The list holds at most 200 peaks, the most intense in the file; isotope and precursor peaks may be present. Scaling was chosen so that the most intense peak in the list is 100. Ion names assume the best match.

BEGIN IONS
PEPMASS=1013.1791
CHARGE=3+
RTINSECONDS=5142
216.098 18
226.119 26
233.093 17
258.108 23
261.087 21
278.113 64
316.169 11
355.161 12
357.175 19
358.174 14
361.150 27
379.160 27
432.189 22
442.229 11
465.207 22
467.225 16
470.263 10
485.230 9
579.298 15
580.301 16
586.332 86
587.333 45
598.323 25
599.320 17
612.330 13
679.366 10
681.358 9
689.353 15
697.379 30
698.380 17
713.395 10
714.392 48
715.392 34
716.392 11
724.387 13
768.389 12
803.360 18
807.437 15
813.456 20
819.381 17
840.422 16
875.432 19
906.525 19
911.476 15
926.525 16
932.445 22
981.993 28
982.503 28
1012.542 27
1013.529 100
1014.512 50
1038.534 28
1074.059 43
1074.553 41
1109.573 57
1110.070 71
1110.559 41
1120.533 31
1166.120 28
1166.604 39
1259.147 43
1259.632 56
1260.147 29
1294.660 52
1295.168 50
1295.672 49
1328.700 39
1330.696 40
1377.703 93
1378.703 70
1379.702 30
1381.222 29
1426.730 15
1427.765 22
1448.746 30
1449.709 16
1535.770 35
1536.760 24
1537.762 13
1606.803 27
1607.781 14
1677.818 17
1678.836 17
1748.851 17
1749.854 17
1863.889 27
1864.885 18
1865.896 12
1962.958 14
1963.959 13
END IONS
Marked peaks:
mz,ion
216.098,internal NT
226.119,internal PQ
258.108,internal AAD
261.087,b2-NH3
278.113,b2
357.175,internal VDAA
358.174,internal NTAA
361.150,b3-H2O
379.160,b3
432.189,b4-H2O
689.353,y12 2+
768.389,y14 2+
803.360,b8-NH3
906.525,y8
932.445,y18 2+
981.993,y19 2+
982.503,y19 2+ iso1
1038.534,y20 2+
1074.059,y21 2+
1074.553,y21 2+ iso1
1109.573,y22 2+
1110.070,y22 2+ iso1
1166.120,y23 2+
1259.147,y25 2+
1294.660,y26 2+
1295.168,y26 2+ iso1
1295.672,y26 2+ iso2
1377.703,y12
1378.703,y12 iso1
1379.702,y12 iso2
1448.746,y13
1535.770,y14
1536.760,y14 iso1
1537.762,y14 iso2
1606.803,y15
1863.889,y18
1864.885,y18 iso1
1865.896,y18 iso2
1962.958,y19
1963.959,y19 iso1
Suggested sequence: YNTAADALAALVDAAASAPQMDVSKTKESK (secure)
Monoisotopic mass: 3036.5074 Da
Precursor error: +2.7 ppm
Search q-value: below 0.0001
Protein: Nuclear receptor corepressor 1 (Ncor1, Q60974)
Species: Mus musculus
Neutral mass: 3036.515 Da
Order not fixed by the main ion series: Y1-N2, D6-A7, D13-A15, P19-D22, V23-K30

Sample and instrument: Sample species: Mus musculus. The sample: material: nuclear extract; extract: GFP-trap immunoprecipitate. Digestion: trypsin. Instrument: Q Exactive HF-X (fragmentation by HCD).